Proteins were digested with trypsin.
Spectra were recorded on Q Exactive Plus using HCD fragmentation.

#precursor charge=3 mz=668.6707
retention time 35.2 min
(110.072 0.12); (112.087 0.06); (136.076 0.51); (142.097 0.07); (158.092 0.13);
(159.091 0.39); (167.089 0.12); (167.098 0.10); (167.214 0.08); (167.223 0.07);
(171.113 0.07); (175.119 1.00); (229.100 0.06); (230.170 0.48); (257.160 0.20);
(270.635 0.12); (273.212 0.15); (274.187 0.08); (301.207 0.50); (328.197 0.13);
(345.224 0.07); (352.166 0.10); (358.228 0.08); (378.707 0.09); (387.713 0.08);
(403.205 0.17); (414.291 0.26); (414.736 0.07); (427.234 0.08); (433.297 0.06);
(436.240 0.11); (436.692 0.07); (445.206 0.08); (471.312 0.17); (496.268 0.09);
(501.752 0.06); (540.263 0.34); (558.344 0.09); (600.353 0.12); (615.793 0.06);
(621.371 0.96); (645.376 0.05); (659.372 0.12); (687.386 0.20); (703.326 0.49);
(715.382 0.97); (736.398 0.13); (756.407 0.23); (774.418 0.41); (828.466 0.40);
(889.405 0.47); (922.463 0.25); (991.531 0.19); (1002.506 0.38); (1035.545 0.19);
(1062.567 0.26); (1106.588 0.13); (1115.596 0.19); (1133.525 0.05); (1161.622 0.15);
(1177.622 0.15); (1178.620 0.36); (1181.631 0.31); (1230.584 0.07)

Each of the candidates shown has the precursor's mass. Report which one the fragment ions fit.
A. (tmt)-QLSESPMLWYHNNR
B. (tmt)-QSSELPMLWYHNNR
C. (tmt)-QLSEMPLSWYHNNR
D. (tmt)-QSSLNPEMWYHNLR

(tmt)-QLSESPMLWYHNNR, option A. Matched b and y ions stand at 19 for A, 16 for B, 13 for C and 3 for D.

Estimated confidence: 99%
Ions assigned: imm H = 110.072 | imm R-NH3 = 112.087 | imm Y = 136.076 | y1-NH3+ = 158.092 | imm W = 159.091 | y1+ = 175.119 | int PM = 229.100 | cleaved tag = 230.170 | y4++ = 270.635 | y5++ = 352.166 | b1+ = 358.228 | y3+ = 403.205 | y6-NH3++ = 436.692 | y6++ = 445.206 | b2+ = 471.312 | y7++ = 501.752 | y4+ = 540.263 | b3+ = 558.344 | y9++ = 615.793 | b4+ = 687.386 | y5+ = 703.326 | b5-H2O+ = 756.407 | b5+ = 774.418 | y6+ = 889.405 | b7+ = 1002.506 | b8+ = 1115.596 | y8+ = 1133.525 | y9+ = 1230.584
Apparently also in the isolation window: (tmt)-ALGEDLYAVR, charge 2, m/z 668.38; its peaks: y2+ = 274.187 | y3+ = 345.224 | b2+ = 414.291 | b4+ = 600.353 | y5+ = 621.371 | b5+ = 715.382 | y6+ = 736.398 | b6+ = 828.466 | y8+ = 922.463 | b7+ = 991.531 | y9+ = 1035.545 | b8+ = 1062.567